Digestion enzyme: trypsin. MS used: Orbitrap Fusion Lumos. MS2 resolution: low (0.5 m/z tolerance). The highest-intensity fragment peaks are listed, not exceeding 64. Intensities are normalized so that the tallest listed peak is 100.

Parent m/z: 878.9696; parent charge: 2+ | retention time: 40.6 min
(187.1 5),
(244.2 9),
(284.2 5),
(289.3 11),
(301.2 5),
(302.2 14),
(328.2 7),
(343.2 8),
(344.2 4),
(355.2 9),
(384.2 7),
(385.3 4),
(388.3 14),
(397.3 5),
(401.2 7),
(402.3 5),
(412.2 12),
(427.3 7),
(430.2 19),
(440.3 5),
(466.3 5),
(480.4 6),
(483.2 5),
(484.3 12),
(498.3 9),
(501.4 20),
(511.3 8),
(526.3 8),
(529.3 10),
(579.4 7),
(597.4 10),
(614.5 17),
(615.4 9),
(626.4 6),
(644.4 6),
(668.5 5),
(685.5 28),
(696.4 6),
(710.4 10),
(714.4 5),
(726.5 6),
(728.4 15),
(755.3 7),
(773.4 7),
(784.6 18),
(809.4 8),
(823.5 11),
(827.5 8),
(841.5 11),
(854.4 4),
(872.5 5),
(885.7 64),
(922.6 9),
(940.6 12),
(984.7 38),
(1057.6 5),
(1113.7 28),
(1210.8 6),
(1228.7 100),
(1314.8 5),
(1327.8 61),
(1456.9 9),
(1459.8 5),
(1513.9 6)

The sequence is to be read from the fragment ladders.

Precursor neutral mass is 1755.925 Da (m/z 878.9696, charge state 2+).

The y ions, taken from the C-terminus, build up from water plus a proton (19.018):
y? 289.3: +270.3 = maybe N + R; order not shown
y? 388.3: +99.0 = V
y? 501.4: +113.1 = L/I
y? 614.5: +113.1 = L/I
y? 685.5: +71.0 = A
y? 784.6: +99.1 = V
y? 885.7: +101.1 = T
y? 984.7: +99.0 = V
y? 1113.7: +129.0 = E
y? 1228.7: +115.0 = D
y? 1327.8: +99.1 = V
y? 1456.9: +129.1 = E
y? 1513.9: +57.0 = G
Subtracting the last y ion from MH+: 243.0 = maybe D + K/Q, or E + N, or G + W, or R + S; order not shown

The b series goes from the N-terminus, and its starting value is a proton (1.007):
b? 244.2: +243.2 = maybe D + K/Q, or E + N, or G + W, or R + S; order not shown
b? 301.2: +57.0 = G
b? 430.2: +129.0 = E
b? 529.3: +99.1 = V
b? 644.4: +115.1 = D
b? 773.4: +129.0 = E
b? 872.5: +99.1 = V

Result: [243.2 Da]GEVDEVTVALLV[270.3 Da], incomplete where a mass is shown. Any L could be I.

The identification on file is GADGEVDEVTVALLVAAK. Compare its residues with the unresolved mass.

243.2: GAD, 243.086 by calculation
270.3: AAK, 270.169 by calculation
Whole peptide: calculated 1755.925 Da, measured 1755.925.

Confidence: firm, 99%
Peak labels: {"244.2": "b3", "284.2": "b4-NH3", "289.3": "y3", "301.2": "b4", "388.3": "y4", "412.2": "b5-H2O", "430.2": "b5", "501.4": "y5", "511.3": "b6-H2O", "529.3": "b6", "597.4": "y6-NH3", "614.5": "y6", "615.4": "y6 M+1", "626.4": "b7-H2O", "644.4": "b7", "668.5": "y7-NH3", "685.5": "y7", "755.3": "b8-H2O", "773.4": "b8", "784.6": "y8", "841.5": "y17-H2O++", "854.4": "b9-H2O", "872.5": "b9", "885.7": "y9", "984.7": "y10", "1113.7": "y11", "1210.8": "y12-H2O", "1228.7": "y12", "1327.8": "y13", "1456.9": "y14", "1513.9": "y15"}